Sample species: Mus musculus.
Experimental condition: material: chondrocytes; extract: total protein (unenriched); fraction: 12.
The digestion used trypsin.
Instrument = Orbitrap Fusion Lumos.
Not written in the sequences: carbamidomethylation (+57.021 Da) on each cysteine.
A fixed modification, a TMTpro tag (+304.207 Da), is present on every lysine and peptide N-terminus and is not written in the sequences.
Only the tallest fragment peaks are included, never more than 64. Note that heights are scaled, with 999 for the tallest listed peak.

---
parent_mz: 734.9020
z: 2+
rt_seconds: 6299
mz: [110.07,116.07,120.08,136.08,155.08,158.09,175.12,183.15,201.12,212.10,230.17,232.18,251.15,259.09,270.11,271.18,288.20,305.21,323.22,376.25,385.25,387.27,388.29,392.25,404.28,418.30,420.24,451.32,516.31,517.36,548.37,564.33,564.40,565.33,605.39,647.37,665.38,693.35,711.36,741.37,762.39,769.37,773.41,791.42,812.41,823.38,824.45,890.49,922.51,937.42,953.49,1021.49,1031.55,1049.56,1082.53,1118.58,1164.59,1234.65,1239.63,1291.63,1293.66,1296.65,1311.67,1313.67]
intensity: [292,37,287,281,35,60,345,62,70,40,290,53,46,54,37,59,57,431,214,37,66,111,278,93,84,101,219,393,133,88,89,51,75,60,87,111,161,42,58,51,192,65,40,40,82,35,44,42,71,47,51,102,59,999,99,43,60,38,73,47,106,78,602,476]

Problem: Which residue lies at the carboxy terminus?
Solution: It is arginine (R).

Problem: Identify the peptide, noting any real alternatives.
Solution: N[Deamidated]GFSLEEVLR (99%)

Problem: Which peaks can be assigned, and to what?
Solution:
  175.12 y1 +R
  288.20 y2 +L
  387.27 y3 +V
  516.31 y4 +E
  1049.56 y9
  420.24 b1 +N[Deamidated]
  711.36 b4 +GFS
  824.45 b5 +L
  953.49 b6 +E
  1082.53 b7 +E
  158.09 y1-NH3
  271.18 y2-NH3
  1031.55 y9-H2O
  693.35 b4-H2O
  392.25 a1
  120.08 F immonium
  305.21 intact tag

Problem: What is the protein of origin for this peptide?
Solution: CCAAT/enhancer-binding protein zeta (Cebpz, P53569), residues 38 to 47.

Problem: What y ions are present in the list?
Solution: y1, y2, y3, y4 and y9.

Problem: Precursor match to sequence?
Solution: Theoretical m/z = 734.9020, thus error = 0.0 ppm.

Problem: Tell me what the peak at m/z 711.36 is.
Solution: The peak at m/z 711.36 belongs to b4, i.e. the first 4 residues (NGFS), charge 1+.